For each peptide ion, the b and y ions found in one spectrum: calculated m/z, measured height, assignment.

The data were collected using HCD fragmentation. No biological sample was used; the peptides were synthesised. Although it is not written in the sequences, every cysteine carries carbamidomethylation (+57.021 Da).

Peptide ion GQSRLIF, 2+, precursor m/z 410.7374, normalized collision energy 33
166.086 73 y1+
186.087 16 b2+
215.114 2 b4++
271.656 2 b5++
279.170 4 y2+
429.220 52 b4+
542.305 48 b5+
548.355 7 y4+
635.388 100 y5+
655.389 30 b6+

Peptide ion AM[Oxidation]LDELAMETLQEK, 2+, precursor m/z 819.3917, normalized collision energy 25
147.113 7 y1+
219.080 56 b2+
276.155 7 y2+
332.164 19 b3+
404.214 14 y3+
447.191 16 b4+
517.298 9 y4+
576.233 21 b5+
618.346 26 y5+
689.317 23 b6+
710.355 5 y12++
747.388 33 y6+
760.355 19 b7+
783.873 7 y13++
878.429 60 y7+
891.395 9 b8+
949.466 100 y8+
1020.438 7 b9+
1062.550 44 y9+
1191.593 28 y10+
1306.620 49 y11+
1419.704 60 y12+

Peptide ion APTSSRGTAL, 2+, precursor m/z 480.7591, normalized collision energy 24
132.102 6 y1+
169.097 16 b2+
203.139 4 y2+
270.145 6 b3+
357.177 3 b4+
379.693 6 b8++
396.714 13 y8++
415.212 14 b9++
445.241 100 y9++
517.309 2 y5+
600.310 1 b6+
604.341 11 y6+
691.373 22 y7+
758.379 6 b8+
792.421 48 y8+
829.416 8 b9+
889.474 5 y9+